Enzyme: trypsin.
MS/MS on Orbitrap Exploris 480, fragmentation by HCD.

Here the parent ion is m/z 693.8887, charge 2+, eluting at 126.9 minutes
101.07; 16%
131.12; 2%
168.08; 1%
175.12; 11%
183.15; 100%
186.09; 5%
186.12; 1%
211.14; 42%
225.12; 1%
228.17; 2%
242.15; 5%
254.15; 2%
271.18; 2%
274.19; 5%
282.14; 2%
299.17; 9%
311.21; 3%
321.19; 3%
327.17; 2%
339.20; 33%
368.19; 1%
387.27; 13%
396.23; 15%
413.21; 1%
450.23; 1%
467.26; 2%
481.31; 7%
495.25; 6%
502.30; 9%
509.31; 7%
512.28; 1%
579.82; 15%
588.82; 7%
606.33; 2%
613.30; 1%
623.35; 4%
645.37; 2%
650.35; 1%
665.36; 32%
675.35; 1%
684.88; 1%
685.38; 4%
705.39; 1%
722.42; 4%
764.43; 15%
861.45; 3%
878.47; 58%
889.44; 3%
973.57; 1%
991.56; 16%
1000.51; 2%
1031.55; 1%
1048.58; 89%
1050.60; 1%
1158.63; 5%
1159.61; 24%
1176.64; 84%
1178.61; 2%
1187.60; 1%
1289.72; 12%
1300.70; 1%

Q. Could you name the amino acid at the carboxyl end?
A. Arginine, written R.

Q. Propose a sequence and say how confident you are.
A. PIQGINVYDIVR - firm

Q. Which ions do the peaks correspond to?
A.
- 175.12: y1
- 274.19: y2
- 387.27: y3
- 502.30: y4
- 665.36: y5
- 764.43: y6
- 878.47: y7
- 991.56: y8
- 1048.58: y9
- 1176.64: y10
- 588.82: y10^2
- 1289.72: y11
- 645.37: y11^2
- 211.14: b2
- 339.20: b3
- 509.31: b5
- 623.35: b6
- 722.42: b7
- 1000.51: b9
- 861.45: y7-17
- 1031.55: y9-17
- 1158.63: y10-18
- 1159.61: y10-17
- 579.82: y10-18^2
- 321.19: b3-18
- 606.33: b6-17
- 705.39: b7-17
- 183.15: a2
- 311.21: a3
- 481.31: a5
- 684.88: p-18^2
- 685.38: p-17^2
- 186.09: int QG
- 242.15: int IQ
- 299.17: int IQG
- 101.07: Imm-Q

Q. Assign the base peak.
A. What appears at m/z 183.15 is a2, namely the first 2 residues (PI), charge 1+, minus CO.

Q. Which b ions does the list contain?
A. b2, b3, b5, b6, b7 and b9.